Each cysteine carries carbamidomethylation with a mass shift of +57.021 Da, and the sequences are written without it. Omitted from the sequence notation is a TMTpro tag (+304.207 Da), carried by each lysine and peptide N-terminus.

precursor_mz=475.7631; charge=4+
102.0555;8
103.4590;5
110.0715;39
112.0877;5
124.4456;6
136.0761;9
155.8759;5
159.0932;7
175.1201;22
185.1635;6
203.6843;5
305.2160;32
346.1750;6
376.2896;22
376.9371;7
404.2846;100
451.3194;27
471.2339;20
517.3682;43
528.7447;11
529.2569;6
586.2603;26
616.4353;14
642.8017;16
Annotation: 175.1201: y1 +R; 471.2339: y7++; 528.7447: y8++ +D; 586.2603: y9++ +D; 642.8017: y10++ +L; 404.2846: b1 +V; 517.3682: b2 +L; 616.4353: b3 +V; 376.2896: a1; 102.0555: E immonium; 110.0715: H immonium; 112.0877: R-NH3 immonium; 305.2160: cleaved tag
Peptide: VLVLDDTNHERER
Estimated probability: 0.99
Calculated monoisotopic mass: 1899.0135 Da
Cleavages seen: 7 of 12
Source protein: 2',3'-cyclic-nucleotide 3'-phosphodiesterase (Cnp, P16330)
Position in protein: 117-129
Taxon: Mus musculus
Stretches of unproven order: T7-E12

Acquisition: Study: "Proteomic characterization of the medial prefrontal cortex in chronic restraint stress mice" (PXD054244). The sample derives from Mus musculus. Experimental condition: material: medial prefrontal cortex. Digestion protease: trypsin. MS instrument: Orbitrap Fusion Lumos.